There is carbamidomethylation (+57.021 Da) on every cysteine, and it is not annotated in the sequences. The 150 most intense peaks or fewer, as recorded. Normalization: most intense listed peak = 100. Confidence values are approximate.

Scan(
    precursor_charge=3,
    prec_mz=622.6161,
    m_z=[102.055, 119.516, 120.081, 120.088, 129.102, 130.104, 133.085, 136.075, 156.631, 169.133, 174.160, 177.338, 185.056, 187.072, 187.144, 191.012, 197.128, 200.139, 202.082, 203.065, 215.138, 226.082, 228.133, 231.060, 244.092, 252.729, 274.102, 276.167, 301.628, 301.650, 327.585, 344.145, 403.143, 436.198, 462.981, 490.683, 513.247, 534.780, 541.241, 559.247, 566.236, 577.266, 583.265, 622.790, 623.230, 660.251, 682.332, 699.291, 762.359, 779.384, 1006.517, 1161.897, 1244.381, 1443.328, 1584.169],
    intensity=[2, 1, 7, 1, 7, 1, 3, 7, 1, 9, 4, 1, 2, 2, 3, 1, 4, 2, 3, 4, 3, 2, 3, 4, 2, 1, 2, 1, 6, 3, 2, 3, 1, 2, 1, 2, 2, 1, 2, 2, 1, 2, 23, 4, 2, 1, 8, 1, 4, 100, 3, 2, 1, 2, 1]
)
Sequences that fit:
1. DDINSDAENLPVFCTR: 0.99
Molecular formula: C77H120N22O30S
Calculated mass: 1864.8261 Da
Mass error: +0.2 ppm
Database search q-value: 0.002
From protein: Heme-binding protein 1 (XB5894820.L, A9UM08)
Location: 23-38
Precursor neutral mass: 1864.826 Da
Peptide ends: one end was not made by the enzyme
Interpreted peaks: 102.055 = imm. E; 120.081 = imm. F; 169.133 = internal-PV-CO; 187.072 = internal-DA; 197.128 = internal-PV; 200.139 = internal-IN-CO; 202.082 = internal-NS; 203.065 = a2; 226.082 = internal-EN-H2O; 228.133 = internal-IN; 231.060 = b2; 244.092 = internal-EN; 274.102 = internal-SDA; 276.167 = y2; 344.145 = b3; 403.143 = internal-SDAE; 436.198 = y3; 566.236 = y4-NH3; 583.265 = y4; 660.251 = b6; 682.332 = y5; 762.359 = y6-NH3; 779.384 = y6; 1006.517 = y8

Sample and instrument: Organism(s): Xenopus laevis. Recorded for this sample: material: calvaria bone (frontoparietal); time: stage NF60 (metamorphic tadpole). Protease for the digest: trypsin. Acquired on Q Exactive HF-X. The peak lists were processed by MaxQuant, which moves fragments of known charge to their 1+ m/z.